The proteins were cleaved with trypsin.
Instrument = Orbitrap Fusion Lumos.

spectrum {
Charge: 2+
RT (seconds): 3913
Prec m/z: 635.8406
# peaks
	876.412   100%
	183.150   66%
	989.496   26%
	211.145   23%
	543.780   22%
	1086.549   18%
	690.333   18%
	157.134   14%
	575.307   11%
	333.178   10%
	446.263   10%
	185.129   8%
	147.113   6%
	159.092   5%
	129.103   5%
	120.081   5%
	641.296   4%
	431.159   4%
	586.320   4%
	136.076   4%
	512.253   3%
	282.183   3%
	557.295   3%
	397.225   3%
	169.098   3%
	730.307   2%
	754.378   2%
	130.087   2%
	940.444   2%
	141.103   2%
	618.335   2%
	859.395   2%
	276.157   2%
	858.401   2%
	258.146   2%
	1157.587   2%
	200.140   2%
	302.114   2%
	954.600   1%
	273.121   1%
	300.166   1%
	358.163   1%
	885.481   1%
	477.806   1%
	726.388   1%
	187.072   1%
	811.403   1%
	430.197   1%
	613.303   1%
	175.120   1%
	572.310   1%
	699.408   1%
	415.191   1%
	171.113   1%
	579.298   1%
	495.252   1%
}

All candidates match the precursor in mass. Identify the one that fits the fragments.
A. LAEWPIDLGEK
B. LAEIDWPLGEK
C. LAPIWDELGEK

C. b and y ion matches: 9 for A, 9 for B and 15 for C.

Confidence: 99%
Fragment annotation: 129.10: y1-H2O, 130.09: y1-NH3, 141.10: int. AP-CO, 147.11: y1, 157.13: a2, 159.09: imm. W, 169.10: int. AP, 171.11: int. LG, 183.15: int. PI-CO, 185.13: b2, 187.07: int. GE, 211.15: int. PI, 258.15: y2-H2O, 276.16: y2, 282.18: b3, 302.11: int. WD, 333.18: y3, 358.16: int. DEL, 397.23: int. PIW, 430.20: y7-NH3(2+), 431.16: int. WDE, 446.26: y4, 495.25: y8(2+), 512.25: int. PIWD, 543.78: y9(2+), 557.30: y5-H2O, 575.31: y5, 579.30: y10(2+), 641.30: int. PIWDE, 690.33: y6, 754.38: int. PIWDEL, 858.40: y7-H2O, 876.41: y7, 989.50: y8, 1086.55: y9, 1157.59: y10